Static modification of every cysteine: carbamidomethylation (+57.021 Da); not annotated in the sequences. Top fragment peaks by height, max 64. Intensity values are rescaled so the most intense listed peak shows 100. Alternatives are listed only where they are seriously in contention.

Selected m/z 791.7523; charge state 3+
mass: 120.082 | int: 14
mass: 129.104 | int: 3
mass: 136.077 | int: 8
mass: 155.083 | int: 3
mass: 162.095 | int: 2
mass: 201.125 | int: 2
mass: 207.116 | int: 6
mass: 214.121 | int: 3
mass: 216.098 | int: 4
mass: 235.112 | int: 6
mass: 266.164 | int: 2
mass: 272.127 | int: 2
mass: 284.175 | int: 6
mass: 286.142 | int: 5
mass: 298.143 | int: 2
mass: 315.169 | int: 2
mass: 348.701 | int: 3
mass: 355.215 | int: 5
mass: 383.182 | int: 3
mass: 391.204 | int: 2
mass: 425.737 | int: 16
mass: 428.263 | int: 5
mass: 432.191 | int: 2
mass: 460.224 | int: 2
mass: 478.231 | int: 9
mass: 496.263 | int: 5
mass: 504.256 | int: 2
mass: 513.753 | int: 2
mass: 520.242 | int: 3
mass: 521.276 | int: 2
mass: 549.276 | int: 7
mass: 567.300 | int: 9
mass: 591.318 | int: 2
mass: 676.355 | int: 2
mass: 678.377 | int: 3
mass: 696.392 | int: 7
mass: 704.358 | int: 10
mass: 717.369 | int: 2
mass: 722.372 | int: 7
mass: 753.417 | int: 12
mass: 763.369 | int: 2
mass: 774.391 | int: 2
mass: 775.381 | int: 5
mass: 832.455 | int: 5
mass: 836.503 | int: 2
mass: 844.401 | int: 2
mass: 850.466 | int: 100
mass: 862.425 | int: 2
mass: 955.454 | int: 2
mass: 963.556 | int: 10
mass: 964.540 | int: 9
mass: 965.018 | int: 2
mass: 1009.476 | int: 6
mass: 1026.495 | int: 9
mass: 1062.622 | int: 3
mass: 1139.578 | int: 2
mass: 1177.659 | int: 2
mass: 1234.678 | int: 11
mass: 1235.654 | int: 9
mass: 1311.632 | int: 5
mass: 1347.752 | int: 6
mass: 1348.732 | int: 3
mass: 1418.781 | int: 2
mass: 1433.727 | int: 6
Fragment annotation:
y2: 284.175
y3: 355.215
y6: 696.392
y6(2+): 348.701
y7: 753.417
y8: 850.466
y8(2+): 425.737
y9: 963.556
y10: 1062.622
y11: 1177.659
y12: 1234.678
y13: 1347.752
y14: 1418.781
b2: 235.112
b5: 549.276
b9: 955.454
b10: 1026.495
b11: 1139.578
b13: 1311.632
y1-18: 129.104
y2-18: 266.164
y16-17(2+): 832.455
b4-18: 432.191
b8-18: 774.391
b8-17: 775.381
b10-17: 1009.476
a2: 207.116
a5: 521.276
int. PG: 155.083
int. NV: 214.121
int. TN: 216.098
int. GDV: 272.127
int. IGD: 286.142
int. TNV: 315.169
int. GVYA: 391.204
int. PGPML: 496.263
int. PGPMLA: 567.300
imm. F: 120.082
imm. Y: 136.077
Putative peptide: FSTNVSGVYAIGDVIPGPMLAHK
Certainty: near certain, 99%
PTMs: none; Chemical formula: C108H169N27O31S; Calculated mass: 2372.2199 Da; Share of listed intensity explained: 76%; Bonds covered: 13 of 22; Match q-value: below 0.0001; Precursor neutral mass: 2372.235 Da; Stretches of unproven order: F1-S2, T3-V5, S6-Y9, P18-L20, H22-K23

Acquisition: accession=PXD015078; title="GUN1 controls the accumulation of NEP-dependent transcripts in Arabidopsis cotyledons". The sample is from Arabidopsis thaliana. Recorded for this sample: strain: Col-0; genotype: wild type; material: seedlings (cotyledons); treatment: lincomycin; time: 6 days after sowing; extract: soluble protein fraction. Cleavage enzyme: trypsin. Tandem mass spectra were obtained on Q Exactive.